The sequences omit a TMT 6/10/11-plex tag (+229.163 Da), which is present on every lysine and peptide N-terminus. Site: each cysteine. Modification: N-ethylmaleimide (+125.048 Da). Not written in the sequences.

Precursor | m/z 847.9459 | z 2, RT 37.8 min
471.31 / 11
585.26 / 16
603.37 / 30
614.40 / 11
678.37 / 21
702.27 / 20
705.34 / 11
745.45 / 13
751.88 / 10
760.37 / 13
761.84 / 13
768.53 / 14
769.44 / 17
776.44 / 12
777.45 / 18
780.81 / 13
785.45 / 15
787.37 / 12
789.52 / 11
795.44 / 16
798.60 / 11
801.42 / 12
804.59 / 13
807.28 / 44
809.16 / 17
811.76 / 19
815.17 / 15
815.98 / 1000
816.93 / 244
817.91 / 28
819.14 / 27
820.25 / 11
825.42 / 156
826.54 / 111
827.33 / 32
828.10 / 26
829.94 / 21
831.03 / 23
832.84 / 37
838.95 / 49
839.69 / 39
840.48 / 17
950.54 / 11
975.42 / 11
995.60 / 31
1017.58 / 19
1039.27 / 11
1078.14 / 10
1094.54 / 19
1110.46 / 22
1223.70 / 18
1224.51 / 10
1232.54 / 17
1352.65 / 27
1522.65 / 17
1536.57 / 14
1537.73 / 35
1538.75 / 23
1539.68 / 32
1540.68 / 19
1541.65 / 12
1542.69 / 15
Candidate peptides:
1) LQNAMTESGVM(ox)LR | 0.90
Chemical formula: C67[13C]4H124N19[15N]O23S2 | Bond coverage: 4 of 12 | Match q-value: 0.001 | Organism: Mus musculus | Neutral mass: 1693.877 Da | Stretches of unproven order: Q2-N3, A4-T6, S8-R13
Assignments:
  678.37 y6
  807.28 y7
  838.95 precursor-H2O^2
  1110.46 y10
  1352.65 y12

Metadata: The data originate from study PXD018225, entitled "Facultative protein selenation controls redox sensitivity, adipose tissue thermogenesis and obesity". Derived from Mus musculus. Enzyme: trypsin. Spectra from LTQ Orbitrap Velos, fragmentation method CID. MS2 resolution: low (0.5 m/z tolerance).